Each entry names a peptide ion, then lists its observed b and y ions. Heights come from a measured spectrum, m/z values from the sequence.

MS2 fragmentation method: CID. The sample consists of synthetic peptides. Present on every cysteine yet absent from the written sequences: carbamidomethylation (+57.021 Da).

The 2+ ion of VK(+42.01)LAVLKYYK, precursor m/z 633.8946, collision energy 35
-----
#1 997.608   1000 y8
#2 884.524   530 y7
#3 270.181   350 b2
#4 584.360   320 y9(2+)
#5 601.334   300 y4
#6 383.265   260 b3
#7 714.419   230 y5
#8 813.487   220 y6
#9 473.239   210 y3
#10 1120.677   210 b9
#11 957.613   180 b8
#12 553.371   170 b5
#13 454.302   150 b4
#14 666.455   140 b6
#15 310.176   90 y2
#16 560.842   90 b9(2+)
#17 794.550   60 b7
#18 499.308   40 y8(2+)
#19 397.779   30 b7(2+)
#20 479.310   30 b8(2+)
#21 277.189   20 b5(2+)
#22 407.247   20 y6(2+)
#23 357.713   10 y5(2+)
#24 442.766   10 y7(2+)
#25 1167.714   10 y9
-----

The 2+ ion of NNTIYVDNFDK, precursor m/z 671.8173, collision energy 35
-----
#1 900.410   1000 y7
#2 1013.494   286 y8
#3 737.346   214 y6
#4 1114.542   214 y9
#5 638.278   190 y5
#6 443.225   119 b4
#7 229.093   95 b2
#8 330.141   83 b3
#9 606.288   83 b5
#10 523.251   60 y4
#11 705.357   48 b6
#12 820.384   36 b7
#13 934.427   36 b8
#14 409.208   24 y3
#15 614.796   24 y10(2+)
#16 1196.522   24 b10
#17 262.140   12 y2
#18 557.774   12 y9(2+)
#19 1081.495   12 b9
-----

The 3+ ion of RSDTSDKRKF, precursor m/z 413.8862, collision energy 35
-----
#1 359.167   1000 b3
#2 441.246   610 y7(2+)
#3 289.692   370 y4(2+)
#4 662.274   200 b6
#5 395.688   100 b7(2+)
#6 537.786   60 b9(2+)
#7 390.722   50 y6(2+)
#8 450.282   40 y3
#9 547.247   40 b5
#10 166.086   30 y1
#11 347.206   30 y5(2+)
#12 460.215   30 b4
#13 294.181   20 y2
#14 578.377   20 y4
#15 498.759   10 y8(2+)
#16 693.404   10 y5
-----

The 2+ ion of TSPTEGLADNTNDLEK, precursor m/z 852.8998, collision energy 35
-----
#1 758.860   1000 y14(2+)
#2 1019.464   200 y9
#3 1189.570   130 y11
#4 948.427   120 y8
#5 833.400   60 y7
#6 686.336   30 b7
#7 757.373   30 b8
#8 802.376   30 y15(2+)
#9 1132.548   30 y10
#10 1318.612   30 y12
#11 618.309   20 y5
#12 719.357   20 y6
#13 389.239   10 y3
#14 504.266   10 y4
#15 516.230   10 b5
#16 872.400   10 b9
#17 1316.560   10 b13
#18 1419.660   10 y13
#19 1558.687   10 b15
-----

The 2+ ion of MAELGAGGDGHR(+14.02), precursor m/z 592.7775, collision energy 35
-----
#1 740.343   1000 y8
#2 612.285   740 y6
#3 332.127   360 b3
#4 853.427   350 y9
#5 555.263   320 y5
#6 683.322   290 y7
#7 491.739   270 y10(2+)
#8 383.215   210 y3
#9 573.270   190 b6
#10 427.217   180 y9(2+)
#11 527.257   170 y11(2+)
#12 502.233   160 b5
#13 445.212   150 b4
#14 203.085   90 b2
#15 498.242   90 y4
#16 996.420   90 b11
#17 802.340   80 b9
#18 630.292   70 b7
#19 982.470   70 y10
#20 370.675   60 y8(2+)
#21 189.135   50 y1
#22 687.313   50 b8
#23 326.194   30 y2
#24 306.646   20 y6(2+)
#25 342.165   20 y7(2+)
#26 859.361   20 b10
#27 1053.507   10 y11
-----

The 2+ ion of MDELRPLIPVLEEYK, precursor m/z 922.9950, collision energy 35
-----
#1 968.523   1000 b8
#2 799.961   860 y13(2+)
#3 877.467   780 y7
#4 735.440   540 y12(2+)
#5 1535.814   530 b13
#6 1200.688   330 y10
#7 1164.645   320 b10
#8 1406.771   260 b12
#9 1277.729   230 b11
#10 568.261   200 y4
#11 645.302   200 b5
#12 681.345   190 y5
#13 310.176   170 y2
#14 1698.877   160 b14
#15 439.219   130 y3
#16 855.439   100 b7
#17 484.765   80 b8(2+)
#18 703.889   70 b12(2+)
#19 849.942   70 b14(2+)
#20 857.475   70 y14(2+)
#21 639.368   50 b11(2+)
#22 768.411   50 b13(2+)
#23 780.414   50 y6
#24 990.551   50 y8
#25 533.292   40 b9(2+)
#26 552.321   40 y9(2+)
#27 376.117   30 b3
#28 678.898   30 y11(2+)
#29 489.201   20 b4
#30 582.826   20 b10(2+)
#31 742.355   20 b6
#32 1065.576   20 b9
#33 600.847   10 y10(2+)
#34 1103.635   10 y9
#35 1356.789   10 y11
-----

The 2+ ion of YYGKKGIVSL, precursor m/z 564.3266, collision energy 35
-----
#1 801.519   1000 y8
#2 482.795   469 y9(2+)
#3 909.519   458 b8
#4 219.134   219 y2
#5 327.134   208 b2
#6 810.451   188 b7
#7 401.263   167 y8(2+)
#8 455.263   156 b8(2+)
#9 616.403   125 y6
#10 498.779   104 b9(2+)
#11 744.498   52 y7
#12 964.583   52 y9
#13 640.345   42 b5
#14 318.202   31 y3
#15 384.155   31 b3
#16 512.250   21 b4
#17 697.367   21 b6
#18 996.551   21 b9
-----

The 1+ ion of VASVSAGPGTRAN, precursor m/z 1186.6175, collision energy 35
-----
#1 983.527   1000 b11
#2 1054.564   900 b12
#3 726.378   190 b9
#4 743.379   170 y8
#5 672.342   130 y7
#6 830.411   130 y9
#7 1016.512   130 y11
#8 929.480   110 y10
#9 615.321   100 y6
#10 1087.549   30 y12
#11 827.426   10 b10
-----

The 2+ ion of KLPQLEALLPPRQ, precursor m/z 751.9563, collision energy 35
-----
#1 497.283   1000 y4
#2 1006.630   530 b9
#3 631.367   310 y11(2+)
#4 1261.726   200 y11
#5 610.367   170 y5
#6 723.451   120 y6
#7 794.488   120 y7
#8 678.922   110 b12(2+)
#9 923.531   110 y8
#10 1036.615   100 y9
#11 687.909   90 y12(2+)
#12 893.545   70 b8
#13 709.424   50 b6
#14 339.239   30 b3
#15 303.178   20 y2
#16 400.230   20 y3
#17 780.461   20 b7
#18 1164.674   20 y10
#19 1356.836   20 b12
#20 1374.810   20 y12
#21 242.186   10 b2
#22 580.382   10 b5
#23 1103.682   10 b10
-----

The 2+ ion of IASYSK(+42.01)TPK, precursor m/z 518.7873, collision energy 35
-----
#1 852.446   1000 y7
#2 602.351   300 y5
#3 185.128   190 b2
#4 426.727   170 y7(2+)
#5 765.414   160 y6
#6 923.483   110 y8
#7 345.213   90 y3
#8 244.166   80 y2
#9 272.160   70 b3
#10 462.245   40 y8(2+)
#11 793.409   40 b7
#12 435.224   30 b4
#13 692.361   30 b6
#14 346.684   10 b6(2+)
-----

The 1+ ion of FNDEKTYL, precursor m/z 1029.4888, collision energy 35
-----
#1 898.394   1000 b7
#2 735.331   610 b6
#3 506.188   250 b4
#4 634.283   230 b5
#5 653.350   120 y5
#6 524.308   90 y4
#7 377.146   60 b3
#8 768.377   50 y6
#9 882.420   20 y7
-----

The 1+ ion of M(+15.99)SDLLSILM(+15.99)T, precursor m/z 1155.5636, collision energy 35
-----
#1 1036.505   1000 b9
#2 889.470   960 b8
#3 776.386   816 b7
#4 580.301   474 y5
#5 663.302   303 b6
#6 576.270   290 b5
#7 693.385   211 y6
#8 463.186   158 b4
#9 806.469   132 y7
#10 1008.528   105 y9
#11 380.185   66 y3
#12 493.269   53 y4
#13 921.496   53 y8
#14 350.102   39 b3
-----